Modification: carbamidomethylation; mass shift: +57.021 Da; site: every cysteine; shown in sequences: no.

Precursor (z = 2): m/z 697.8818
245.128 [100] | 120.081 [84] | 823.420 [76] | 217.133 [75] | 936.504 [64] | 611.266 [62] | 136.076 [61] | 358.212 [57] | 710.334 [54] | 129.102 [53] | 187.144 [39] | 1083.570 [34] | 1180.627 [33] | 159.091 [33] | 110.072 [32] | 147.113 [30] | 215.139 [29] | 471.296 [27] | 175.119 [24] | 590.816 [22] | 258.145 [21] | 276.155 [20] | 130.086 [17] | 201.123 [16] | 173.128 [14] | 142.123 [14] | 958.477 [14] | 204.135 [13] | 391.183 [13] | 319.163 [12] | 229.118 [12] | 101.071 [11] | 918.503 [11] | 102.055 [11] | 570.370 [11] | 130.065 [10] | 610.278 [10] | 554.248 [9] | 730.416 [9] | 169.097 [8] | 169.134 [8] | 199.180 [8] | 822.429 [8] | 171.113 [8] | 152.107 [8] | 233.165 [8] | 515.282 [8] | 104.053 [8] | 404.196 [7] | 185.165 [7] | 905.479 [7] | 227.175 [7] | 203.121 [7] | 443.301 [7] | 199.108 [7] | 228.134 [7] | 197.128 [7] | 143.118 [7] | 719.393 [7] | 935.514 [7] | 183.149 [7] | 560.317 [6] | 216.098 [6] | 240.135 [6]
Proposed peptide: LTPFILVGYDQ(deam)K
Confidence: 99%
PTMs: deamidation on Q11 | Theoretical neutral mass: 1393.7493 Da | Precursor error: -0.2 ppm
Matched peaks: 147.113 -> y1, 276.155 -> y2, 391.183 -> y3, 554.248 -> y4, 611.266 -> y5, 710.334 -> y6, 823.420 -> y7, 936.504 -> y8, 1083.570 -> y9, 1180.627 -> y10, 590.816 -> y10 2+, 215.139 -> b2, 129.102 -> y1-H2O, 130.086 -> y1-NH3, 258.145 -> y2-H2O, 197.128 -> b2-H2O, 187.144 -> a2, 171.113 -> internal TP-CO, 199.108 -> internal TP, 199.180 -> internal IL-CO, 217.133 -> internal PF-CO, 227.175 -> internal IL, 245.128 -> internal PF, 358.212 -> internal PFI, 471.296 -> internal PFIL, 120.081 -> imm. F, 136.076 -> imm. Y

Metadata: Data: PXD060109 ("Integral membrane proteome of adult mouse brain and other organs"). Sample source (organism): Mus musculus. Sample conditions: genotype: wild type; material: lung; extract: integral membrane fraction (carbonate-extracted); time: adult. Proteolytic enzyme: trypsin.